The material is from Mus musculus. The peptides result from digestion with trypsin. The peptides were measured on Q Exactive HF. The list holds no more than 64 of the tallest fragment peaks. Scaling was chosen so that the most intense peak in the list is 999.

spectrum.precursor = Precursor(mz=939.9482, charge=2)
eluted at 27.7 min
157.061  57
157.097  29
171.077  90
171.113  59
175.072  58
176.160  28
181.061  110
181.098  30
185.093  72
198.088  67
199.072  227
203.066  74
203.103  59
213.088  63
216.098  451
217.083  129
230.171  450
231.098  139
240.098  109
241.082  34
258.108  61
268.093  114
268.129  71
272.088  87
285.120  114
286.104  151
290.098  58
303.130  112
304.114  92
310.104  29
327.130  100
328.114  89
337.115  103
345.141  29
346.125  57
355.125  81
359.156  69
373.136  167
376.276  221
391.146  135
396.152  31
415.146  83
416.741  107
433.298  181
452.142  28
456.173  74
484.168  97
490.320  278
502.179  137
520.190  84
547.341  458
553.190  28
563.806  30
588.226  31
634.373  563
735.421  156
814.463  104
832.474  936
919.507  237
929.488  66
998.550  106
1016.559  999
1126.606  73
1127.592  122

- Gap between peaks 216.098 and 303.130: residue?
  The peaks are 87.032 apart, matching serine (S) with residue mass 87.032.

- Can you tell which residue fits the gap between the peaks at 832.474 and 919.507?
  The residue matching the gap of 87.033 is serine (S), residue mass 87.032.

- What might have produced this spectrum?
  1. SQSSDTEQPSPTSGGGK[+229.1629] (firm, 99%)

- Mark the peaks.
  internal-SS-H2O at 157.06, internal-PS-CO at 157.10, internal-SS at 175.07, internal-PS at 185.09, b2-H2O at 198.09, b2-NH3 at 199.07, internal-SD at 203.07, internal-TE-CO at 203.10, internal-TE-H2O at 213.09, b2 at 216.10, internal-DT at 217.08, cleaved tag at 230.17, internal-TE at 231.10, internal-EQ-H2O at 240.10, internal-EQ at 258.11, internal-SSD-H2O at 272.09, b3-H2O at 285.12, b3-NH3 at 286.10, internal-SSD at 290.10, b3 at 303.13, internal-SDT at 304.11, internal-DTE-H2O at 328.11, internal-DTE at 346.13, internal-TEQ at 359.16, b4-NH3 at 373.14, y1 at 376.28, internal-SSDT at 391.15, y2 at 433.30, y3 at 490.32, y4 at 547.34, y10-H2O^2 at 563.81, b6-H2O at 588.23, y5 at 634.37, y6 at 735.42, y7-H2O at 814.46, y7 at 832.47, y8 at 919.51, y9-H2O at 998.55, y9 at 1016.56, y10-H2O at 1126.61, y10-NH3 at 1127.59

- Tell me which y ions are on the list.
  y1, y2, y3, y4, y5, y6, y7, y8 and y9.

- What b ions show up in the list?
  b2 and b3.

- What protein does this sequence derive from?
  Eukaryotic translation initiation factor 4B (Eif4b, Q8BGD9), residues 495 to 511.

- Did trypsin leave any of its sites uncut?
  The peptide contains none.